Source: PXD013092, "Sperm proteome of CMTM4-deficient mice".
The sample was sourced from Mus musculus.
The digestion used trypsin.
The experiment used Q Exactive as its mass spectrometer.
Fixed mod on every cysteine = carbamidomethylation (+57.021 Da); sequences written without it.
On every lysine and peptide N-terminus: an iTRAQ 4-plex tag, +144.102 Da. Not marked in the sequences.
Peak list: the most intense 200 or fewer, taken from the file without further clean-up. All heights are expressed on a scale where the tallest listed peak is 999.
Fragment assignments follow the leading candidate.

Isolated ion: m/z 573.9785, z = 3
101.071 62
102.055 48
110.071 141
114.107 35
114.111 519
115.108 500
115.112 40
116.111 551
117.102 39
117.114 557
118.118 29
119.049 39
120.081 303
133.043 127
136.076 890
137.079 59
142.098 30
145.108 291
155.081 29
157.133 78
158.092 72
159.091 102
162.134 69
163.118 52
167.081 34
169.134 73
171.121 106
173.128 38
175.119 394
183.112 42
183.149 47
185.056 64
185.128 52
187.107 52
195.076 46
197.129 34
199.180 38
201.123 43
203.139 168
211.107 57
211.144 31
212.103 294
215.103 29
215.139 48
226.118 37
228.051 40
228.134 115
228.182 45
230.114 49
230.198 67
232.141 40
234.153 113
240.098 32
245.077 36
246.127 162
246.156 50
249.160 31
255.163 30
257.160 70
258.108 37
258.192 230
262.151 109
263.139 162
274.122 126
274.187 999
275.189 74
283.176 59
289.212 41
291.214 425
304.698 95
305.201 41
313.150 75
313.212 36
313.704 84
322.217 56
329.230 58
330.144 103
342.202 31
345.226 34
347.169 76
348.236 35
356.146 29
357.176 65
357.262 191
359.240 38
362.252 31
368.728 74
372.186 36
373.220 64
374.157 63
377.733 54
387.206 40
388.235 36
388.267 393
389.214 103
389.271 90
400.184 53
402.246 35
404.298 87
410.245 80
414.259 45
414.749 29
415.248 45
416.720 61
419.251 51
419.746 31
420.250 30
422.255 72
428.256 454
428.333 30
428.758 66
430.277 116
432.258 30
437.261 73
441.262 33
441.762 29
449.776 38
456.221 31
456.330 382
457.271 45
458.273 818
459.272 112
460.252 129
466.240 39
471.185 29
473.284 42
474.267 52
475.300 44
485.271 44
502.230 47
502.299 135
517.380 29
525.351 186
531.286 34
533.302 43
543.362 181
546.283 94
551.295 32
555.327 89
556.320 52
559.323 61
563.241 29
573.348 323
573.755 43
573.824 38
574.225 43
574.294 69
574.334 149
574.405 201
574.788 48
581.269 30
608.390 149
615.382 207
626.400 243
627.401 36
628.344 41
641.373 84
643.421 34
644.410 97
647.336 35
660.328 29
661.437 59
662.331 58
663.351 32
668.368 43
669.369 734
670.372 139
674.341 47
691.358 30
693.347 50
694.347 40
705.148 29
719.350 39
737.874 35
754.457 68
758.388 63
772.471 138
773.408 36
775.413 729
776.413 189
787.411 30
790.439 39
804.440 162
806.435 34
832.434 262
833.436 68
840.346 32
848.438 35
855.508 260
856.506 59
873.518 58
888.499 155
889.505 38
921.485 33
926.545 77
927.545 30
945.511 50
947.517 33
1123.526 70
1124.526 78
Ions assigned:
* 102.055 = Imm-E
* 114.107 = reporter ion
* 114.111 = reporter ion
* 115.108 = reporter ion
* 115.112 = reporter ion
* 116.111 = reporter ion
* 117.102 = reporter ion
* 117.114 = reporter ion
* 118.118 = reporter ion iso1
* 133.043 = Imm-C(cam)
* 136.076 = Imm-Y
* 137.079 = Imm-Y iso1
* 145.108 = tag ion
* 158.092 = y1-NH3
* 175.119 = y1
* 187.107 = internal DV-CO
* 212.103 = internal PN
* 215.103 = internal DV
* 230.198 = a1
* 246.127 = internal LC-CO
* 257.160 = y2-NH3
* 258.192 = b1
* 274.122 = internal LC
* 274.187 = y2
* 275.189 = y2 iso1
* 329.230 = b2
* 342.202 = internal LLD
* 372.186 = y3-NH3
* 387.206 = internal LCL
* 389.214 = y3
* 430.277 = a3
* 458.273 = b3
* 459.272 = b3 iso1
* 485.271 = y4-NH3
* 502.230 = internal CLLD
* 502.299 = y4
* 555.327 = b4
* 615.382 = y5
* 641.373 = a5
* 669.369 = b5
* 670.372 = b5 iso1
* 758.388 = y6-NH3
* 775.413 = y6
* 776.413 = y6 iso1
* 804.440 = a6
* 832.434 = b6
* 833.436 = b6 iso1
* 888.499 = y7
* 889.505 = y7 iso1
* 945.511 = b7
Sequence: LAEPNYLCLLDVR (very strong)
Mods: only the fixed ones; Theoretical neutral mass: 1718.9147 Da; Precursor error: -0.6 ppm; Intensity explained: 49%; Backbone bonds with an ion: 12 of 12; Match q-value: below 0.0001; Protein: Serine/threonine/tyrosine interacting-like 1 (Styxl1, Q9DAR2); Position in protein: 25-37